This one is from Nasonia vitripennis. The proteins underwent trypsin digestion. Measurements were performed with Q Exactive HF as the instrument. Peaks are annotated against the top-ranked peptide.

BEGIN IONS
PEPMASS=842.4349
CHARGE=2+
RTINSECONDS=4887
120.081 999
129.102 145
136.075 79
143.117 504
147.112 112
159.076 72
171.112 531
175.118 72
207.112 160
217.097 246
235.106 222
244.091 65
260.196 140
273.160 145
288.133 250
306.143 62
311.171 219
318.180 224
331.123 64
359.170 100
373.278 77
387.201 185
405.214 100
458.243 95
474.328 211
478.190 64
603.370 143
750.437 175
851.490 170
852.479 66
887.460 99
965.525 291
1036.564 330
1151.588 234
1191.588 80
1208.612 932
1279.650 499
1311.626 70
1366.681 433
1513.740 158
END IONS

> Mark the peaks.
147.112 (y1+), 260.196 (y2+), 373.278 (y3+), 474.328 (y4+), 603.370 (y5+), 750.437 (y6+), 851.490 (y7+), 965.525 (y8+), 1036.564 (y9+), 1151.588 (y10+), 1208.612 (y11+), 1279.650 (y12+), 1366.681 (y13+), 1513.740 (y14+), 171.112 (b2+), 318.180 (b3+), 405.214 (b4+), 129.102 (y1-H2O+), 1191.588 (y11-NH3+), 387.201 (b4-H2O+), 458.243 (b5-H2O+), 143.117 (a2+), 159.076 (int SA), 207.112 (int FS-CO), 217.097 (int FS-H2O), 235.106 (int FS), 244.091 (int AGD), 288.133 (int FSA-H2O), 306.143 (int FSA), 331.123 (int SAGD), 120.081 (imm. F)

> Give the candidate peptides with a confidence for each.
* AVFSAGDANTFETLLK	0.99